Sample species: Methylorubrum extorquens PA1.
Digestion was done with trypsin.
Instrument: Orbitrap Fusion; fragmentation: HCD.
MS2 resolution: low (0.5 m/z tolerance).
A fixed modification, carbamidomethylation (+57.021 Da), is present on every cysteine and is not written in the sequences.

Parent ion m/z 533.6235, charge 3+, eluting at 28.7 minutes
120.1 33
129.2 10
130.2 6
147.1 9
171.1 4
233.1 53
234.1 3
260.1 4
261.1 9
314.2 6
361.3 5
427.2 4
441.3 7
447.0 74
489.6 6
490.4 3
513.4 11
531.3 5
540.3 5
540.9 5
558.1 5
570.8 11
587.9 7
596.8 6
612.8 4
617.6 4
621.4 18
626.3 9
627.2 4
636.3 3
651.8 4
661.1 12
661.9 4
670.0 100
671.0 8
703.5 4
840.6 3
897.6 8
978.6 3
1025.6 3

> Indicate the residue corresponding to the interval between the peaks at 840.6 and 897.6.
The match is glycine (G): gap 57.0, residue mass 57.0.

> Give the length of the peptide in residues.
Peptide length = 14 residues.

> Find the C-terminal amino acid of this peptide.
Lysine, i.e. K.

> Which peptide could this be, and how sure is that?
FLPTDKGHNVETIK (0.99)

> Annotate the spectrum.
  670.0 y12++
  447.0 y12+++
  233.1 a2
  120.1 Imm-F
  621.4 y11++
  570.8 y10++
  513.4 y9++
  129.2 y1-H2O
  261.1 b2
  147.1 y1
  897.6 y8
  361.3 y3
  260.1 y2
  703.5 y6
  840.6 y7
  1025.6 y9

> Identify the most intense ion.
m/z 670.0 = y12++; the last 12 residues (PTDKGHNVETIK), charge 2+.

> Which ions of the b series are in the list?
b2.